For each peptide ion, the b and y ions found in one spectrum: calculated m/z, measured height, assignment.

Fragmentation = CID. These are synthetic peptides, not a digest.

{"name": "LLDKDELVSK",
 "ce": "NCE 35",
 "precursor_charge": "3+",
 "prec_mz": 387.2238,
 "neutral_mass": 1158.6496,
 "peakList": {"147.113": [2, "y(1)+"],"227.175": [14, "b(2)+"],"234.145": [3, "y(2)+"],"333.213": [10, "y(3)+"],"357.687": [2, "b(6)++"],"409.735": [5, "y(7)++"],"414.229": [2, "b(7)++"],"446.297": [3, "y(4)+"],"467.248": [100, "y(8)++"],"523.790": [68, "y(9)++"],"575.340": [1, "y(5)+"],"690.367": [3, "y(6)+"],"714.367": [2, "b(6)+"],"827.451": [1, "b(7)+"]}}

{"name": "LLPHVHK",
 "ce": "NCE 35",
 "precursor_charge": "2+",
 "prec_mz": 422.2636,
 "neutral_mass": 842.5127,
 "peakList": {"147.113": [2, "y(1)+"],"227.175": [28, "b(2)+"],"284.172": [2, "y(2)+"],"309.180": [96, "y(5)++"],"365.722": [4, "y(6)++"],"383.240": [2, "y(3)+"],"461.287": [2, "b(4)+"],"520.299": [2, "y(4)+"],"560.355": [2, "b(5)+"],"617.352": [100, "y(5)+"],"697.414": [7, "b(6)+"]}}

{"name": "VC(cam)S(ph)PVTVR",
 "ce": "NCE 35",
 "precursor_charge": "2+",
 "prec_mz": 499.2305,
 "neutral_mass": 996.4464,
 "peakList": {"175.119": [10, "y(1)+"],"237.655": [4, "y(4)++"],"260.106": [35, "b(2)+"],"274.187": [9, "y(2)+"],"286.182": [4, "y(5)++"],"369.681": [2, "y(6)++"],"375.235": [21, "y(3)+"],"427.105": [18, "b(3)+"],"449.696": [100, "y(7)++"],"474.303": [7, "y(4)+"],"524.157": [1, "b(4)+"],"571.356": [50, "y(5)+"],"623.226": [7, "b(5)+"],"738.355": [44, "y(6)+"],"823.342": [2, "b(7)+"],"898.385": [4, "y(7)+"]}}